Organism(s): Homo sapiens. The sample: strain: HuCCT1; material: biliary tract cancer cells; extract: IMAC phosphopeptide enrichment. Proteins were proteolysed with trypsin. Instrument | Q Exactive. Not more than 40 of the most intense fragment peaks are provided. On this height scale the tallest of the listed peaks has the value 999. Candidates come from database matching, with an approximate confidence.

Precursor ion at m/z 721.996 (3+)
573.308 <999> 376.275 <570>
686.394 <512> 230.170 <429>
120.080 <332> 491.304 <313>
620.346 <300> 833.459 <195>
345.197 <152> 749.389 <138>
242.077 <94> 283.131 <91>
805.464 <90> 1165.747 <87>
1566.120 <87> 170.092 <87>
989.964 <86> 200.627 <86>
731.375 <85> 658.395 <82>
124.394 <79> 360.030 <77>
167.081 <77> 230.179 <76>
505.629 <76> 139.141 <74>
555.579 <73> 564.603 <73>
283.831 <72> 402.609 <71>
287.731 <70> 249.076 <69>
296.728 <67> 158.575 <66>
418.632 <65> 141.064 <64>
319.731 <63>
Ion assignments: 376.275 y1, 491.304 y2, 620.346 y3, 749.389 y4, 345.197 b1, 573.308 b3, 686.394 b4, 833.459 b5, 731.375 y4-18, 658.395 a4, 805.464 a5, 120.080 imm F, 230.170 tag ion
Leading candidate: [TMT6plex]-DIDLFGS[Phospho]DNEEEDK[TMT6plex]
Certainty: very strong
Mods: a TMT 6/10/11-plex tag on the N-terminus, phosphorylation on S7 and a TMT 6/10/11-plex tag on K14 | Elemental formula: C83[13C]8H141N18[15N]2O38P | Matched intensity: 70% | Bonds covered: 8 of 13 | From protein: Elongation factor 1-delta (EEF1D, P29692) | Specificity: one end was not made by the enzyme